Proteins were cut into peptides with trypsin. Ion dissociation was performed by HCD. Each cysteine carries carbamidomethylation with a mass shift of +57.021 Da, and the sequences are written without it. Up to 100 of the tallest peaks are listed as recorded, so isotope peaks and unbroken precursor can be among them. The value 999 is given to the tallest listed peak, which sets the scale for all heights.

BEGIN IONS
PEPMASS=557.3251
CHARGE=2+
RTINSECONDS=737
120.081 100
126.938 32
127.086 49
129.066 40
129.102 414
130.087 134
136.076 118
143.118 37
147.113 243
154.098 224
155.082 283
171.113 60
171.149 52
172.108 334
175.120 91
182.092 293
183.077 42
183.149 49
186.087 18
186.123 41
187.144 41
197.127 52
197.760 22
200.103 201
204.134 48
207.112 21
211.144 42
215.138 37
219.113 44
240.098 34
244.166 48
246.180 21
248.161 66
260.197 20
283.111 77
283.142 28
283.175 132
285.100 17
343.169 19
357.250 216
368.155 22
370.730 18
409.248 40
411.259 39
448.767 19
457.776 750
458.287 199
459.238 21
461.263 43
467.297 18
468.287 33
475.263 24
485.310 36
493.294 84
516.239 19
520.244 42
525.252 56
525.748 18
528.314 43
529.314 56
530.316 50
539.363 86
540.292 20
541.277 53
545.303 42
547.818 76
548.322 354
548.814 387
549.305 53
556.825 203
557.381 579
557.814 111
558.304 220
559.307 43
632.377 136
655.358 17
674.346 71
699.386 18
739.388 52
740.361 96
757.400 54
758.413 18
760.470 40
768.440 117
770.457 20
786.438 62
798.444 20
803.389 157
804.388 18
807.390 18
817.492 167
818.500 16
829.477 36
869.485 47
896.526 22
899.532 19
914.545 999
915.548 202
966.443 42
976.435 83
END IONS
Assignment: QAPGKFQPLK
ID confidence: 99%
Modifications: none
Elemental formula: C52H84N14O13
Theoretical neutral mass: 1112.6342 Da
Intensity explained: 61%
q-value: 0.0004
Termini: one end was not made by the enzyme
Identified fragments:
m/z 120.08: F immonium
m/z 127.09: int PG-CO
m/z 129.10: y1-H2O
m/z 130.09: y1-NH3
m/z 147.11: y1
m/z 155.08: int PG
m/z 172.11: a2
m/z 182.09: b2-H2O
m/z 183.08: b2-NH3
m/z 183.15: int PL-CO
m/z 186.12: int GK
m/z 200.10: b2
m/z 211.14: int PL
m/z 260.20: y2
m/z 283.18: int PGK
m/z 357.25: y3
m/z 409.25: y7++
m/z 457.78: y8++
m/z 467.30: y4-H2O
m/z 475.26: b9-H2O++
m/z 485.31: y4
m/z 493.29: y9++
m/z 548.32: p-H2O++
m/z 548.81: p-NH3++
m/z 558.30: int PGKFQ
m/z 559.31: int PGKFQ iso1
m/z 632.38: y5
m/z 655.36: int PGKFQP
m/z 739.39: b7-H2O
m/z 757.40: b7
m/z 760.47: y6
m/z 817.49: y7
m/z 818.50: y7 iso1
m/z 914.55: y8
m/z 915.55: y8 iso1